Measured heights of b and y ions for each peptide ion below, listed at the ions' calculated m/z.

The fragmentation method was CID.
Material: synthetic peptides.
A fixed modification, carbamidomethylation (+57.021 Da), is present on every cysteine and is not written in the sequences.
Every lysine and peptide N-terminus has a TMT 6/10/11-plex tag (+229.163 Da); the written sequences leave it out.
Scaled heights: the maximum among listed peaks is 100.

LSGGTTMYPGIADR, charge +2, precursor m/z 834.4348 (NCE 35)
290.146 [1] [y(2)]
343.254 [25] [b(1)]
361.183 [5] [y(3)]
430.286 [18] [b(2)]
461.726 [1] [y(8)²⁺]
474.267 [3] [y(4)]
487.308 [9] [b(3)]
531.289 [5] [y(5)]
544.329 [11] [b(4)]
628.341 [54] [y(6)]
645.377 [15] [b(5)]
663.311 [2] [y(13)²⁺]
746.425 [30] [b(6)]
791.405 [24] [y(7)]
877.465 [60] [b(7)]
922.445 [17] [y(8)]
1023.493 [22] [y(9)]
1040.528 [100] [b(8)]
1124.541 [9] [y(10)]
1137.581 [2] [b(9)]
1181.562 [15] [y(11)]
1194.603 [10] [b(10)]
1238.583 [29] [y(12)]
1307.687 [18] [b(11)]
1325.615 [75] [y(13)]
1378.724 [4] [b(12)]
1493.751 [49] [b(13)]

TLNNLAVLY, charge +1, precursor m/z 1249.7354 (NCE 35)
444.302 [2] [b(2)]
558.345 [5] [b(3)]
672.388 [18] [b(4)]
785.472 [34] [b(5)]
856.509 [72] [b(6)]
955.577 [100] [b(7)]
1068.661 [84] [b(8)]

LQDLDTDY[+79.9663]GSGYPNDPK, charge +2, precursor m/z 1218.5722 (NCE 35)
376.276 [6] [y(1)]
471.313 [3] [b(2)]
473.328 [100] [y(2)]
586.340 [18] [b(3)]
588.355 [2] [y(3)]
699.424 [5] [b(4)]
702.398 [2] [y(4)]
799.451 [20] [y(5)]
814.451 [25] [b(5)]
869.364 [1] [y(13)²⁺]
915.498 [4] [b(6)]
962.514 [4] [y(6)]
983.419 [1] [y(15)²⁺]
1019.536 [5] [y(7)]
1030.525 [23] [b(7)]
1047.449 [2] [y(16)²⁺]
1106.568 [5] [y(8)]
1163.589 [25] [y(9)]
1273.555 [3] [b(8)]
1330.577 [2] [b(9)]
1406.619 [8] [y(10)]
1417.609 [2] [b(10)]
1474.630 [3] [b(11)]
1521.646 [2] [y(11)]
1622.694 [9] [y(12)]
1637.693 [24] [b(12)]
1734.746 [2] [b(13)]
1737.721 [3] [y(13)]
1848.789 [4] [b(14)]
1850.805 [5] [y(14)]
1963.816 [74] [b(15)]
1965.832 [8] [y(15)]